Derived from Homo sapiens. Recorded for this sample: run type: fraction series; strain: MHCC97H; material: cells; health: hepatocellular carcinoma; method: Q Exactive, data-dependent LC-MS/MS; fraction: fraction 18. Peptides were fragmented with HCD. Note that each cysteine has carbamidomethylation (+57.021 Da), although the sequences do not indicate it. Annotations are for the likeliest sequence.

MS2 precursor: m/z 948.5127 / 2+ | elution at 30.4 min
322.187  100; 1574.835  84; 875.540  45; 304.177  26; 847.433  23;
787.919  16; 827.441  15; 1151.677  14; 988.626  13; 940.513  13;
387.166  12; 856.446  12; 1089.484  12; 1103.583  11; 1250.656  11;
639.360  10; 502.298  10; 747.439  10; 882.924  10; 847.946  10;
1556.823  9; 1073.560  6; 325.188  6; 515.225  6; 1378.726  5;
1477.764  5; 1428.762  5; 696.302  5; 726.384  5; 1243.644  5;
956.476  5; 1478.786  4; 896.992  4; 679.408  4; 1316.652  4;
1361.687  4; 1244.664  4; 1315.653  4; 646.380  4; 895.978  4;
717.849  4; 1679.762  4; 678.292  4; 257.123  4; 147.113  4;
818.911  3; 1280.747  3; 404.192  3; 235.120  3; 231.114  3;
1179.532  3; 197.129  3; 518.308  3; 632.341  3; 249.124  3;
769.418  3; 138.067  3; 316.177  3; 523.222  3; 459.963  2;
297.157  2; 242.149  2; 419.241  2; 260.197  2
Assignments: 147.113 y1; 197.129 internal-PV; 235.120 internal-HP; 242.149 internal-QL; 260.197 y2; 304.177 b3-H2O; 322.187 b3; 325.188 internal-PVQ; 419.241 b4; 502.298 y5; 518.308 b5; 639.360 y6; 646.380 b6; 717.849 b13-NH3^2+; 726.384 y7; 787.919 y14^2+; 818.911 b15^2+; 827.441 y8; 847.433 y15-H2O^2+; 847.946 y15-NH3^2+; 856.446 y15^2+; 940.513 y9; 1103.583 y10; 1250.656 y11; 1361.687 y12-NH3; 1378.726 y12; 1477.764 y13; 1556.823 y14-H2O; 1574.835 y14
Putative peptide: ALHPVQFYLTSHGGQLK, 0.99
Theoretical neutral mass: 1895.0054 Da
Mass error: +2.9 ppm
Share of listed intensity explained: 65%
Bond coverage: 13 of 16
Protein: tRNA methyltransferase 10 homolog A (TRMT10A, Q8TBZ6)
Neutral mass: 1895.011 Da